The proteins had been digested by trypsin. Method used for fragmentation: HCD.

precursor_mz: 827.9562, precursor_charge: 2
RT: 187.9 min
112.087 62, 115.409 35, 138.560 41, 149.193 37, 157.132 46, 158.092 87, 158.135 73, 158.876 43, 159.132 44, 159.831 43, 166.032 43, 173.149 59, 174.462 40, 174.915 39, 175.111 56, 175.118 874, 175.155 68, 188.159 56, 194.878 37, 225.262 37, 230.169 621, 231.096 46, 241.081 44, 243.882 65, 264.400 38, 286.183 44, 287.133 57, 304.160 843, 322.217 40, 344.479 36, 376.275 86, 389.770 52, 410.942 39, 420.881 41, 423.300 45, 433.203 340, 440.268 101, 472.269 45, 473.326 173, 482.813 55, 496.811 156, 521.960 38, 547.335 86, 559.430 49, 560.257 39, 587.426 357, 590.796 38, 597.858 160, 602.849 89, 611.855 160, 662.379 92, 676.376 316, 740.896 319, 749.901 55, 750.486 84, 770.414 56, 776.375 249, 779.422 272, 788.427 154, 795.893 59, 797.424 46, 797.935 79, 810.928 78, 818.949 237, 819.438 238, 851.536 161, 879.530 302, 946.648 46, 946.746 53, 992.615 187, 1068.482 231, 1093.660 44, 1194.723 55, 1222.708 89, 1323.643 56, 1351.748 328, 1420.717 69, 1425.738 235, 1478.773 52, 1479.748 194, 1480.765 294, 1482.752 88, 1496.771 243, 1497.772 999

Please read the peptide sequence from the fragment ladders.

The neutral mass of the precursor (m/z 827.9562, 2+) is 1653.898 Da.

y series from the C-terminal end, starting value H2O + H+ (19.018):
y1 175.118: +156.100 = R
y2 304.160: +129.042 = E
y3 433.203: +129.043 = E
y(n) 776.375: +343.172 = residues left unassigned
y(n) 1068.482: +292.107 = a gap (could be E + Y, in either order)
Gap between the last y ion and the whole peptide (MH+): 586.42 = K(+229.16) with the terminal +229.16

b series | from N-terminus | start H+ (1.007):
b1 587.426: +586.419 = K(+229.16) with the terminal +229.16
b2 750.486: +163.060 = Y
b3 879.530: +129.044 = E
b4 992.615: +113.085 = L/I
b5 1093.660: +101.045 = T
b6 1222.708: +129.048 = E
b7 1351.748: +129.040 = E
Step from the last b ion to MH+ less water: 285.15 = a gap (could be E + R, or V + W, in either order)

The match is [TMT6plex]-K[TMT6plex]YELTEEER (calculated mass 1653.898 Da). Telling L from I takes more than these masses.

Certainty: firm, 99%
What each peak is: y1 at 175.118 | y2 at 304.160 | y3 at 433.203 | y6 at 776.375 | y8 at 1068.482 | b1 at 587.426 | b2 at 750.486 | b3 at 879.530 | b4 at 992.615 | b4++ at 496.811 | b5 at 1093.660 | b5++ at 547.335 | b6 at 1222.708 | b6++ at 611.855 | b7 at 1351.748 | b7++ at 676.376 | b8++ at 740.896 | y1-NH3 at 158.092 | y2-NH3 at 287.133 | b6-H2O++ at 602.849 | a1 at 559.430 | a3 at 851.536 | parent-H2O++ at 818.949 | parent-NH3++ at 819.438 | internal TE at 231.096 | immonium R-NH3 at 112.087 | cleaved tag at 230.169